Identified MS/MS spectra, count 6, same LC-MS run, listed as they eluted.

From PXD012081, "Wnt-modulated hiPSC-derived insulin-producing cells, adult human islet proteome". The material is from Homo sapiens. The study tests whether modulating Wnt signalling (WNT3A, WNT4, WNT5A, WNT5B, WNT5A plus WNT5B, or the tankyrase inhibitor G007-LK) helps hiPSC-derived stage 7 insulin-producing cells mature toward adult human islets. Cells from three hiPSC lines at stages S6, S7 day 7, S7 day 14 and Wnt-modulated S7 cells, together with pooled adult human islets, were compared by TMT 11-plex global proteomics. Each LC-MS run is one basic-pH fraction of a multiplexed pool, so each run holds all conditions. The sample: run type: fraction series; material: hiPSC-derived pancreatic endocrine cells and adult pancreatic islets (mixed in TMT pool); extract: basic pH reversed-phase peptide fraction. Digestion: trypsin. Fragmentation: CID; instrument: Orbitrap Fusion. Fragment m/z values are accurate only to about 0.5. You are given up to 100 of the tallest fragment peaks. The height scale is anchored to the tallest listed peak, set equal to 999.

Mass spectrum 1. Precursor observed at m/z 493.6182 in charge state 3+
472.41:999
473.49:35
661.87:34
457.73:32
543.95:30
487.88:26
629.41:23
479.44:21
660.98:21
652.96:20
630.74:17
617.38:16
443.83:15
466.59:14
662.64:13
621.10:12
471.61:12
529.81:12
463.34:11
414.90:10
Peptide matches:
* [TMT6plex]-QLK[TMT6plex]EEM[Oxidation]AR: 90%
Formula: C57[13C]8H113N15[15N]2O19S | Calculated monoisotopic mass: 1477.8328 Da | Precursor mass error: -0.0 ppm | Explained intensity: 6% | Protein's organism: Homo sapiens | Order taken from the database: Q1-E4, M6-R8
Peak identities: 479.44 (b4 2+), 487.88 (precursor-H2O 3+), 543.95 (b5 2+)

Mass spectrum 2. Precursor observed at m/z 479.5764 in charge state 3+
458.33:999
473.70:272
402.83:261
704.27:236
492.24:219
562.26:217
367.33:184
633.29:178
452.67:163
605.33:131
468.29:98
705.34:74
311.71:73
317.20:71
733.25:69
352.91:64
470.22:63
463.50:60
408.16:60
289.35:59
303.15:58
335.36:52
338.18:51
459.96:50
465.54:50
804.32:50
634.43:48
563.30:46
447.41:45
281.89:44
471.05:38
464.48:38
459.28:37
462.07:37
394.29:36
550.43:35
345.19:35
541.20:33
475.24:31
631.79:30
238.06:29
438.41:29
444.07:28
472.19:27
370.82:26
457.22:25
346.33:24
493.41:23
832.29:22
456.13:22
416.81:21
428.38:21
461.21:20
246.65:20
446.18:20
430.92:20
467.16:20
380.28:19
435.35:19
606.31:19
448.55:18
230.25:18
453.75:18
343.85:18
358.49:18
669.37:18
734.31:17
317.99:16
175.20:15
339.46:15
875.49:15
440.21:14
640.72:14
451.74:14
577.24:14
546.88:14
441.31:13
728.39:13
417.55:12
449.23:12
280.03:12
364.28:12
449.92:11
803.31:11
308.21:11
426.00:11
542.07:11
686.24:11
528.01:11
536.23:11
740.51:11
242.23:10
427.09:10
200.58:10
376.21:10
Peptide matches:
* [TMT6plex]-DM[Oxidation]LQAASHYR: 99%
Formula: C58[13C]4H98N17[15N]O19S | Calculated monoisotopic mass: 1435.7081 Da | Precursor mass error: -0.5 ppm | Explained intensity: 53% | Protein's organism: Homo sapiens | Order taken from the database: none
Peak identities: 338.18 (y2), 345.19 (b1), 367.33 (b4 2+), 402.83 (b5 2+), 416.81 (y7 2+), 457.22 (y3-H2O), 458.33 (y3-NH3), 459.28 (y3-NH3 iso1), 475.24 (y3), 492.24 (b2), 493.41 (b2 iso1), 562.26 (y4), 563.30 (y4 iso1), 605.33 (b3), 606.31 (b3 iso1), 631.79 (b9 2+), 633.29 (y5), 634.43 (y5 iso1), 704.27 (y6), 804.32 (b5)

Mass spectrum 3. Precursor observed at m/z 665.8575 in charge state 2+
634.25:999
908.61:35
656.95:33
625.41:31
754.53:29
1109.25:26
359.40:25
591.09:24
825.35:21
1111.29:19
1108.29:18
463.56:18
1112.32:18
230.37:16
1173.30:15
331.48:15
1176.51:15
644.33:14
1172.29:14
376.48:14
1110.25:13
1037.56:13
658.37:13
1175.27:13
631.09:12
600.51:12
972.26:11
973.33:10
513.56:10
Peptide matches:
* [TMT6plex]-EM[Oxidation]ASGFSK[TMT6plex]: 90%
Formula: C52[13C]8H97N11[15N]2O18S | Calculated monoisotopic mass: 1329.7004 Da | Precursor mass error: +0.0 ppm | Explained intensity: 5% | Protein's organism: Homo sapiens | Order taken from the database: E1-A3, S4-S7
Peak identities: 376.48 (y1), 656.95 (precursor-H2O 2+), 754.53 (y5)

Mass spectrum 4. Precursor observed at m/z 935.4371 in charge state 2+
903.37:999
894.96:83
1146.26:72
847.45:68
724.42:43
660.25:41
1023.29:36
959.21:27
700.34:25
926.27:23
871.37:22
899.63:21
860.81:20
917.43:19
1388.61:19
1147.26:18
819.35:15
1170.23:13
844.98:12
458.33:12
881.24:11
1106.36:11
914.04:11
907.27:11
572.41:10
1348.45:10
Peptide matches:
* [TMT6plex]-EVNQFPSDIEC[Carbamidomethyl]M[Oxidation]R: 90%
Formula: C75[13C]4H125N20[15N]O27S2 | Calculated monoisotopic mass: 1868.8600 Da | Precursor mass error: -0.2 ppm | Explained intensity: 17% | Protein's organism: Homo sapiens | Order taken from the database: E1-Q4, P6-D8, I9-E10, C11-R13
Peak identities: 700.34 (b4), 724.42 (y5), 847.45 (b5), 1023.29 (y8), 1146.26 (b8), 1147.26 (b8 iso1), 1388.61 (b10)

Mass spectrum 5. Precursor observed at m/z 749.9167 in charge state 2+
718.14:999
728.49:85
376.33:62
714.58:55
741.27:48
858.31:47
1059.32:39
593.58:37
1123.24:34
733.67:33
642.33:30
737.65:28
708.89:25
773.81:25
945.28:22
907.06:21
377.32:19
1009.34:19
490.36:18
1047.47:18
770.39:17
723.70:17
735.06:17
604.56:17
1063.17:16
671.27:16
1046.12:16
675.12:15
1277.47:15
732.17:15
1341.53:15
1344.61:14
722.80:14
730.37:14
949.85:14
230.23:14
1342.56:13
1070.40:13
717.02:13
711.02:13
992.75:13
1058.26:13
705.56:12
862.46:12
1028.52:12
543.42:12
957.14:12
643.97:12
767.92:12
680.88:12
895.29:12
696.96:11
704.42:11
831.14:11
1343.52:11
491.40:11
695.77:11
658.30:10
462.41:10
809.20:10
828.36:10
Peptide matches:
* [TMT6plex]-FIM[Oxidation]EELDK[TMT6plex]: 90%
Formula: C62[13C]8H113N11[15N]2O20S | Calculated monoisotopic mass: 1497.8155 Da | Precursor mass error: +2.3 ppm | Explained intensity: 4% | Protein's organism: Homo sapiens | Order taken from the database: F1-E4, E5-D7
Peak identities: 376.33 (y1), 733.67 (y4)

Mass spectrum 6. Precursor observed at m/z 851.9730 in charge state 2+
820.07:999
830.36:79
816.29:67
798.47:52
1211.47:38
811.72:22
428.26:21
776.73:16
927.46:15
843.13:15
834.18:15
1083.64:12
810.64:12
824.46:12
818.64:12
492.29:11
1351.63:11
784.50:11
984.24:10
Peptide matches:
* [TMT6plex]-M[Oxidation]DQGVGLVLQELR: 90%
Formula: C70[13C]4H128N19[15N]O23S | Calculated monoisotopic mass: 1701.9286 Da | Precursor mass error: +1.6 ppm | Explained intensity: 7% | Protein's organism: Homo sapiens | Order taken from the database: M1-D2, Q3-R13
Peak identities: 816.29 (b6-NH3), 1211.47 (y11)